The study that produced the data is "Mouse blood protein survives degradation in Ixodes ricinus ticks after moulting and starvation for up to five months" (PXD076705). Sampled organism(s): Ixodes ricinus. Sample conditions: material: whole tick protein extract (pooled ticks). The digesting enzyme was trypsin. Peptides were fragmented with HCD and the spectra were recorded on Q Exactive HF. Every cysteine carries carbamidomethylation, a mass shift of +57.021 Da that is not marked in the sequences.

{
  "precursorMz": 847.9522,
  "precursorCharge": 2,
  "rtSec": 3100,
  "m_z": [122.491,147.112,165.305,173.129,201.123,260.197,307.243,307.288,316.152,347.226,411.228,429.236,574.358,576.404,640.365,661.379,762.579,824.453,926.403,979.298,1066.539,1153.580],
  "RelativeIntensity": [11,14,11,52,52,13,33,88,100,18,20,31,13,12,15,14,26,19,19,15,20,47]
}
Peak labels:
147.112,y(1)
173.129,a(2)
201.123,b(2)
260.197,y(2)
316.152,b(3)
347.226,y(3)
411.228,b(4)-H2O
429.236,b(4)
574.358,y(5)
661.379,y(6)
824.453,y(7)
1066.539,y(9)
1153.580,y(10)
Best match: SIDLLSNQYSNLSIK
Assignment confidence: near certain, 99%
Chemical formula: C74H123N19O26 | Calculated monoisotopic mass: 1693.8887 Da | Matched intensity: 64% | Bonds covered: 11 of 14 | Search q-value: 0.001 | Precursor neutral mass: 1693.890 Da